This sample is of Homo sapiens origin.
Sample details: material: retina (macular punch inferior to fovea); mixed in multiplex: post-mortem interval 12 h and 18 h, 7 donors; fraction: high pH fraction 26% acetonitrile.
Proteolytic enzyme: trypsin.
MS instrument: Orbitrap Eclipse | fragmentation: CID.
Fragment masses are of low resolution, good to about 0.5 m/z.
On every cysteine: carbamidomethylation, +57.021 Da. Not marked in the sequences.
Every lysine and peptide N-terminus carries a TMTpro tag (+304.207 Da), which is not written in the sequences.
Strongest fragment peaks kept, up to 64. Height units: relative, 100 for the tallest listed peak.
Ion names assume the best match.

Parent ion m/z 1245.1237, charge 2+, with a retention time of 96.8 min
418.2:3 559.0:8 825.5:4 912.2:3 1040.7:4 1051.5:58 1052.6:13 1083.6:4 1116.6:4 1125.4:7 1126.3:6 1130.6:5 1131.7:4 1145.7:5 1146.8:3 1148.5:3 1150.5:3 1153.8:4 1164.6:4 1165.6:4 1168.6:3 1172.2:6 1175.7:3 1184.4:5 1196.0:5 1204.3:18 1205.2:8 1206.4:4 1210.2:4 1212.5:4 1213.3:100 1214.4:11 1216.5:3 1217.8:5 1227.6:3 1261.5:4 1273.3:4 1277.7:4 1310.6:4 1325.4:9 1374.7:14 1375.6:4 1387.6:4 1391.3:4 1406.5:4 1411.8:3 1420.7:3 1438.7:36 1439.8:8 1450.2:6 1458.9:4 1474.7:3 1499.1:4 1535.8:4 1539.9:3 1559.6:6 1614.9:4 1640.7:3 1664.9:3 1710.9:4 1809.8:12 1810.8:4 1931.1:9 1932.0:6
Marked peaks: y8 1051.5, b9 1438.7, y8 isotope 1052.6, y14 1809.8, b8 1325.4, b9 isotope 1439.8, y9 1164.6, y6 825.5, b6 1083.6, b7 1212.5, y9 isotope 1165.6, y10 1277.7, b9-H2O 1420.7
Interpretation: IM(ox)DNCEELIPEYLNFIR (very high, 99%)
Modifications: oxidation on M2
Formula: C104[13C]7H174N24[15N]2O34S2
Calculated monoisotopic mass: 2488.2303 Da
Intensity explained: 32%
Observed mass: 2488.233 Da
Termini: one end was not made by the enzyme